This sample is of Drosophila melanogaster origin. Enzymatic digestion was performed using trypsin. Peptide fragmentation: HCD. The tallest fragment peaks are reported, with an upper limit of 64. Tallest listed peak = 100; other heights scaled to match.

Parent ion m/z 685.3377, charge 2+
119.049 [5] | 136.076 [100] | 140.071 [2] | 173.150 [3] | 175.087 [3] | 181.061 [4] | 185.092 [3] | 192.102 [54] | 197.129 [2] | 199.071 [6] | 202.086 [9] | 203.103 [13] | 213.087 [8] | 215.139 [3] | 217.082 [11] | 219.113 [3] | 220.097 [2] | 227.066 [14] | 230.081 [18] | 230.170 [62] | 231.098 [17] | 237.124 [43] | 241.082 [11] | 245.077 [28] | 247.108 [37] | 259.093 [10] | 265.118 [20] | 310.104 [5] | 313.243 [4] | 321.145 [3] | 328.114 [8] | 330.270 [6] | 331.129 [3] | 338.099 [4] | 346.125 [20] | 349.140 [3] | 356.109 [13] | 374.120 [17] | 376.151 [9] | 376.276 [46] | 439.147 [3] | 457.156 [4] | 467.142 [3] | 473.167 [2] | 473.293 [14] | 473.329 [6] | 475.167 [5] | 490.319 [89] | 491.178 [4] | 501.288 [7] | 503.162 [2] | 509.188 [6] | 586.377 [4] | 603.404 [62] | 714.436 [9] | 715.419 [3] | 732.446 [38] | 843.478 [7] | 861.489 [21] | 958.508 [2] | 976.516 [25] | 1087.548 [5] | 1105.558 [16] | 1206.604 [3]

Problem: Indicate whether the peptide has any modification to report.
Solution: Yes, record a TMT 6/10/11-plex tag on K9.

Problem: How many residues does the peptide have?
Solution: Residue count: 9.

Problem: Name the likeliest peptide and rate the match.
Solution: YTEDEELNK(+229.16) - 99%

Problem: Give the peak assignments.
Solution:
136.076 → immonium Y
203.103 → int(TE-CO)
213.087 → int(TE-H2O)
217.082 → int(ED-CO)
227.066 → int(ED-H2O)
230.170 → cleaved tag
231.098 → int(TE)
237.124 → a2
241.082 → int(EE-H2O)
245.077 → int(ED)
247.108 → b2-H2O
259.093 → int(EE)
265.118 → b2
328.114 → int(TED-H2O)
346.125 → int(TED)
356.109 → int(EDE-H2O)
374.120 → int(EDE)
376.151 → b3-H2O
376.276 → y1
473.293 → y2-NH3
475.167 → int(TEDE)
490.319 → y2
491.178 → b4-H2O
503.162 → int(EDEE)
509.188 → b4
586.377 → y3-NH3
603.404 → y3
714.436 → y4-H2O
715.419 → y4-NH3
732.446 → y4
843.478 → y5-H2O
861.489 → y5
958.508 → y6-H2O
976.516 → y6
1087.548 → y7-H2O
1105.558 → y7
1206.604 → y8

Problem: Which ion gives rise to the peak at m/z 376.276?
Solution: m/z 376.276 is assigned as y1, that is, the last residue (K), charge 1+.